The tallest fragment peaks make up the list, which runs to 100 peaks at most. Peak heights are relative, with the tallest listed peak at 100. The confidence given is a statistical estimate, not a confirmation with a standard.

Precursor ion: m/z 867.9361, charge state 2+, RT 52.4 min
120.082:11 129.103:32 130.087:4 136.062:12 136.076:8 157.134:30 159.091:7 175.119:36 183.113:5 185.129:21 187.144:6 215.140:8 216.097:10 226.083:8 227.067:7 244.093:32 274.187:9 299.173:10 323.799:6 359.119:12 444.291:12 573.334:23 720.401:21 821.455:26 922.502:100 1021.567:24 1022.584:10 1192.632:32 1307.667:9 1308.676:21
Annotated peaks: F immonium at 120.082, a_2 at 157.134, y_1 at 175.119, b_2 at 185.129, int. NE-CO at 216.097, int. NE-H2O at 226.083, int. NE at 244.093, y_2 at 274.187, b_3 at 299.173, int. NED at 359.119, y_4 at 444.291, y_5 at 573.334, y_6 at 720.401, y_7 at 821.455, y_8 at 922.502, y_9 at 1021.567, y_11 at 1192.632, y_12 at 1307.667
Leading candidate: AINEDGNVTTFEAVVR - very high, 99%
Formula: C74H119N21O27 | Monoisotopic mass: 1733.8584 Da | Intensity explained: 77% | Bond coverage: 12 of 15 | Protein match: Aconitate hydratase A (citB, P09339) | Residues: 867-882 | Measured neutral mass: 1733.858 Da | Stretches of unproven order: A1-I2, G6-N7, A13-V14

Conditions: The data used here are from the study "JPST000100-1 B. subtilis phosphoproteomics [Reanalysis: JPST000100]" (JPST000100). The sample originates from Bacillus subtilis. The sample: extract: phosphopeptide enrichment. Protease used: trypsin. Instrument of acquisition: TripleTOF 5600.